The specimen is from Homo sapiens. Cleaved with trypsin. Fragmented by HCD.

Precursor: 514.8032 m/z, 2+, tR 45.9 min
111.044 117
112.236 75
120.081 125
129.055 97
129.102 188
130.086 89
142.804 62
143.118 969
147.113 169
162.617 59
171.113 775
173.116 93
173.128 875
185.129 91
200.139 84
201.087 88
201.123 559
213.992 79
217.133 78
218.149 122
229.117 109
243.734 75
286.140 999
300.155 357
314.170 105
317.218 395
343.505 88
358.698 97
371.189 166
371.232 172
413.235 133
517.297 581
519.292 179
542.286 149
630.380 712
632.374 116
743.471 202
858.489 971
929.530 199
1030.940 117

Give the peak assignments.
y1-H2O = 129.102, y1-NH3 = 130.086, a2 = 143.118, y1 = 147.113, b2 = 171.113, internal-IA = 185.129, y2-H2O = 200.139, internal-AE = 201.087, y2-NH3 = 201.123, y2 = 218.149, internal-N[+0.9840]I = 229.117, b3 = 286.140, internal-AN[+0.9840]I = 300.155, internal-IAE = 314.170, y3 = 317.218, internal-AEVA = 371.189, y5 = 517.297, y6 = 630.380, y7 = 743.471, y8 = 858.489, y9 = 929.530

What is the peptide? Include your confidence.
- VAN[+0.9840]IIAEVAK | 99%